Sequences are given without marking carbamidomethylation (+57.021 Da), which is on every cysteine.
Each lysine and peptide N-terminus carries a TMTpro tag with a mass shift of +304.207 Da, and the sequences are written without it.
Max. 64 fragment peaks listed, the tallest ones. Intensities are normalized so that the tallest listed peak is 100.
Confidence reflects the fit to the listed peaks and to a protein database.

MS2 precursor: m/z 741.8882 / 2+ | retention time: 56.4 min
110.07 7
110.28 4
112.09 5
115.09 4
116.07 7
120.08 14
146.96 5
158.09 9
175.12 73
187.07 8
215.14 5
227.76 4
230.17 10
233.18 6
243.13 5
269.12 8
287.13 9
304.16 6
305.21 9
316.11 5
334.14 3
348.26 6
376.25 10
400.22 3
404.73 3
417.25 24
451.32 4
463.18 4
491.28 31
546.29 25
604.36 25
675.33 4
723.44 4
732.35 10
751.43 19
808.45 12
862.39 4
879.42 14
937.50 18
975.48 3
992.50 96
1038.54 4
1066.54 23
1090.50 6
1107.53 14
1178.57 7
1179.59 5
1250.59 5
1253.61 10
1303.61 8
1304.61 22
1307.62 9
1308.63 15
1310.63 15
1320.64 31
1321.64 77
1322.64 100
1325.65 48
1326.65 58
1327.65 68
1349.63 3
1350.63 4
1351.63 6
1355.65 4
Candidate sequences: {"ADLFGEELER": "good"}
Mods: only the fixed ones; Molecular formula: C59[13C]7H104N14[15N]2O22; Share of listed intensity explained: 48%; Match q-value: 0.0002; Protein match: Protein Tob2 (TOB2, Q14106); Protein positions: 25-34; Neutral mass: 1481.762 Da; Residues whose order the peaks leave open: none
Matched peaks: 175.12 is y1+, 304.16 is y2+, 417.25 is y3+, 546.29 is y4+, 675.33 is y5+, 732.35 is y6+, 879.42 is y7+, 992.50 is y8+, 1107.53 is y9+, 376.25 is b1+, 491.28 is b2+, 604.36 is b3+, 751.43 is b4+, 808.45 is b5+, 937.50 is b6+, 1066.54 is b7+, 158.09 is y1-NH3+, 287.13 is y2-NH3+, 400.22 is y3-NH3+, 862.39 is y7-NH3+, 975.48 is y8-NH3+, 1090.50 is y9-NH3+, 348.26 is a1+, 723.44 is a4+, 1038.54 is a7+, 187.07 is int GE, 215.14 is int EL-CO, 243.13 is int EL, 316.11 is int GEE, 334.14 is int FGE, 463.18 is int FGEE, 112.09 is imm. R-NH3, 120.08 is imm. F, 305.21 is intact tag

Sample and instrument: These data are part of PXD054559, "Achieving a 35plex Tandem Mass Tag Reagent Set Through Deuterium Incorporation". Origin (species): Homo sapiens. Conditions of this sample: material: cells. Protease used: trypsin. Fragmentation mode: HCD.